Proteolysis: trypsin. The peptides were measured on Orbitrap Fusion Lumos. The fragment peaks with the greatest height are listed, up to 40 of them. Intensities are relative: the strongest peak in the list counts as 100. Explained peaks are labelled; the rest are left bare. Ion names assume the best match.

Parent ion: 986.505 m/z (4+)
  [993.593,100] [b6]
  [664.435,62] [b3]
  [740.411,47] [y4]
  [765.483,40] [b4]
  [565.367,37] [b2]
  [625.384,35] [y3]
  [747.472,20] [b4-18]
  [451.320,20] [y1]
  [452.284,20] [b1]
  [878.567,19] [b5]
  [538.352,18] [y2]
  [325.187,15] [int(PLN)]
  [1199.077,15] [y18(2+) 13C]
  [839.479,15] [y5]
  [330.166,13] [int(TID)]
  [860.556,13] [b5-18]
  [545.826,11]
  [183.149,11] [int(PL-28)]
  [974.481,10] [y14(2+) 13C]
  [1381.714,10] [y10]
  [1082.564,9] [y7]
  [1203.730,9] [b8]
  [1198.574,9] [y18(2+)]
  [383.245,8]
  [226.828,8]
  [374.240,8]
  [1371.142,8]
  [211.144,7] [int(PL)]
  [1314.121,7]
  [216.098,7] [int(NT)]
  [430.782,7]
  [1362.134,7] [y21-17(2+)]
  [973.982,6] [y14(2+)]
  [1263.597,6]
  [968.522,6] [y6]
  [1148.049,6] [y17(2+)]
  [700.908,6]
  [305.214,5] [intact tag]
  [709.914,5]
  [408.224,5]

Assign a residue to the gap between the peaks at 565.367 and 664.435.
The spacing comes out at 99.068. That corresponds to valine (V), residue mass 99.068.

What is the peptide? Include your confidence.
(tmtpro)-FLVTIDPLNTETSNFWQNHGELNEVDSSK(tmtpro)
Probability correct: 0.99

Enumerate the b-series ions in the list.
b1, b2, b3, b4, b5, b6 and b8.

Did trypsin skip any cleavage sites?
None present.

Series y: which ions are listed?
y1, y2, y3, y4, y5, y6, y7, y10, y14, y17 and y18.